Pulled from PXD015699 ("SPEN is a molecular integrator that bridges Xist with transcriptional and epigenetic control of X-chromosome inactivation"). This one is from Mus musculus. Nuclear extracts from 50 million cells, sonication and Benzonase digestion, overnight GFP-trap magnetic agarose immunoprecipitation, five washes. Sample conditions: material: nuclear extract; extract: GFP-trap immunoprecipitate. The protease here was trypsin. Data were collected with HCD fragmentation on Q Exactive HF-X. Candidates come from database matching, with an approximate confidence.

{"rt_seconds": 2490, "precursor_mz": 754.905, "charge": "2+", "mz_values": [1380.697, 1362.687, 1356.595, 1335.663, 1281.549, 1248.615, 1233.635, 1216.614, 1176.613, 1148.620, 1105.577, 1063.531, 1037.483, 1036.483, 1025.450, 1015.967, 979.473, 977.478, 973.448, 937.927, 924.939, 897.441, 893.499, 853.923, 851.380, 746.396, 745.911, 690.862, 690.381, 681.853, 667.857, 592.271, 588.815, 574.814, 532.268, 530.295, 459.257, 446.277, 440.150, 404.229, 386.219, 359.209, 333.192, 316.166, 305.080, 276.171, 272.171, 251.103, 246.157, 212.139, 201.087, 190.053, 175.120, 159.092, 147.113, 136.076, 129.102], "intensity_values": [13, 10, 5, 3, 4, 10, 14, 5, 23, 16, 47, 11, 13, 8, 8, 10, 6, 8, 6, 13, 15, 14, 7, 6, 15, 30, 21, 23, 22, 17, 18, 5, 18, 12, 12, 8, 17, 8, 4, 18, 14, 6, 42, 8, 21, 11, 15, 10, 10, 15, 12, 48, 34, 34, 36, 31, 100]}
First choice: KFQPDRYQIWK, 99%
Mods: none; Chemical formula: C72H105N19O17; Backbone bonds with an ion: 7 of 10; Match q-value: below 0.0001; Stretches of unproven order: P4-D5, R6-Q8
Ion assignments: 129.102 y1-18 | 1105.577 y8 | 333.192 y2 | 147.113 y1 | 159.092 imm. W | 136.076 imm. Y | 746.396 precursor-17(2+) | 690.862 y10(2+) | 1176.613 b9 | 404.229 b3 | 588.815 b9(2+) | 681.853 b10(2+) | 1148.620 a9 | 1233.635 y9 | 386.219 b3-18 | 1380.697 y10 | 532.268 b8(2+) | 1063.531 b8 | 276.171 b2 | 1362.687 b10 | 446.277 y3 | 316.166 y2-17 | 893.499 y6 | 1216.614 y9-17